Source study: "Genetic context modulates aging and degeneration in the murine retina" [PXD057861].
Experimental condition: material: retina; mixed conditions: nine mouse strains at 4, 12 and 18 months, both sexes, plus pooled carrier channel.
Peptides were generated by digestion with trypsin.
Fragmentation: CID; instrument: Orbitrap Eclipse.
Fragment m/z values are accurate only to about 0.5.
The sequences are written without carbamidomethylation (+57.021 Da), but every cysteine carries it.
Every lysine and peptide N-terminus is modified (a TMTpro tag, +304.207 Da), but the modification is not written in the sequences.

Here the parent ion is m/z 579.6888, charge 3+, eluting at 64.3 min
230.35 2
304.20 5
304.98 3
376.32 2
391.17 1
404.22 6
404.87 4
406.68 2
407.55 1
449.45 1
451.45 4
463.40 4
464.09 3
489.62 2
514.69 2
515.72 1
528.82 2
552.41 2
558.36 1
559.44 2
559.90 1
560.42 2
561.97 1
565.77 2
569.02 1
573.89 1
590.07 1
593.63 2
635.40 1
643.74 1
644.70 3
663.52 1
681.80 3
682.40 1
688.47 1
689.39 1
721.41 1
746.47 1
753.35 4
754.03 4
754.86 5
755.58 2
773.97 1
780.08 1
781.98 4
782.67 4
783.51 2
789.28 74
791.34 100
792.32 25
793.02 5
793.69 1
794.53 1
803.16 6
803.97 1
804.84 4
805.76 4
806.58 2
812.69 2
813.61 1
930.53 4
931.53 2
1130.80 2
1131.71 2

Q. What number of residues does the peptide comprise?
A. 10 amino acid residues.

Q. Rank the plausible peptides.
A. {"ALAQLEAEKR": "highly likely"}

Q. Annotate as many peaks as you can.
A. 304.20 = y2^2 +KR | 404.22 = y4^2 +AE | 930.53 = b6 | 1130.80 = b8 +AE | 565.77 = b8^2 | 781.98 = b9^2 +K | 931.53 = b6 13C | 1131.71 = b8 13C

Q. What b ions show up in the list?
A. b6, b8 and b9.

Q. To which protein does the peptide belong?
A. Rootletin (Crocc, Q8CJ40), residues 1846 to 1855.

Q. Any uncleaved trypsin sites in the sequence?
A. It contains 1, located after K9.

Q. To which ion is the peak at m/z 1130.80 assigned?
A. m/z 1130.80 = b8; the first 8 residues (ALAQLEAE), charge 1+.